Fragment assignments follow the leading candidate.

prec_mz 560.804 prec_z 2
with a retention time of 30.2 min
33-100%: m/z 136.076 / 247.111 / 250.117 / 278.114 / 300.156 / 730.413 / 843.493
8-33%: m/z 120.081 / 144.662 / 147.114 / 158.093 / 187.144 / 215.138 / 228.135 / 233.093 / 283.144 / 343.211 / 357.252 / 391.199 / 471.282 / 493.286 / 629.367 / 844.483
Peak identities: 147.114: y1, 357.252: y3, 629.367: y6, 730.413: y7, 843.493: y8, 278.114: b2, 391.199: b3, 250.117: a2, 187.144: IT-28 internal, 215.138: IT internal, 136.076: immonium Y
Match: NYITGTNPLK - 0.99
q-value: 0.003; Source protein: Maltase-glucoamylase (MGAM, O43451); Residues whose order the peaks leave open: N1-Y2, G5-N7, P8-L9

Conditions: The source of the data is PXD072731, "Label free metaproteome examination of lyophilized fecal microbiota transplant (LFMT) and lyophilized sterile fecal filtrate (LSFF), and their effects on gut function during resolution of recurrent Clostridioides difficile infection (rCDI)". Species of origin: Homo sapiens. The digest was prepared with trypsin. Fragmentation by HCD; spectra measured on Orbitrap Exploris 480.